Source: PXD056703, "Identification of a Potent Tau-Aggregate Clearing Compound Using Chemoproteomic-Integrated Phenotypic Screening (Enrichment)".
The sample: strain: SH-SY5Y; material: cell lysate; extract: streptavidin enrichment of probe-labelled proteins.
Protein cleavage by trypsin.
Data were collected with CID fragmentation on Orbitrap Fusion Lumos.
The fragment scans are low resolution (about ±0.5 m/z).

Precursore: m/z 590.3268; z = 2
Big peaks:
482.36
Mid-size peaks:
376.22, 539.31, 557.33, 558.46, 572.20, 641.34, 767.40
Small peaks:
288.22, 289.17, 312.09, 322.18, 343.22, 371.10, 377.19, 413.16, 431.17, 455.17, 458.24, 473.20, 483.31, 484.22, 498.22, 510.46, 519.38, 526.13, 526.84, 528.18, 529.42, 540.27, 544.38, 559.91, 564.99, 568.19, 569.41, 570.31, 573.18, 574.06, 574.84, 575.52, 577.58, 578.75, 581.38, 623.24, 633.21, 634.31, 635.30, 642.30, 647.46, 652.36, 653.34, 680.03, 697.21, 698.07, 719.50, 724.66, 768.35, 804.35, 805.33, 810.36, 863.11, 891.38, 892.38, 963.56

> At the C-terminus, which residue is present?
It is lysine (K).

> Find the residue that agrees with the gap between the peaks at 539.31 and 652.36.
The gap amounts to 113.05; the matching residue is leucine or isoleucine (L/I) at residue mass 113.08.

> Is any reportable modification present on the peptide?
Yes. On the peptide: a TMT 6/10/11-plex tag on K8.

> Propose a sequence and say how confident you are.
TDPVDIYK[TMT6plex]
Estimated confidence: 99%

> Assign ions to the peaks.
376.22 (y1), 377.19 (y1 isotope), 413.16 (b4), 482.36 (y6²⁺), 528.18 (b5), 539.31 (y2), 540.27 (y2 isotope), 581.38 (precursor-H2O²⁺), 623.24 (b6-H2O), 641.34 (b6), 642.30 (b6 isotope), 652.36 (y3), 653.34 (y3 isotope), 767.40 (y4), 768.35 (y4 isotope), 804.35 (b7), 805.33 (b7 isotope)

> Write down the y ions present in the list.
y1, y2, y3, y4 and y6.

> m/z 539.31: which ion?
That's y2 at m/z 539.31, in other words the last 2 residues (YK), charge 1+.

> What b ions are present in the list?
b4, b5, b6 and b7.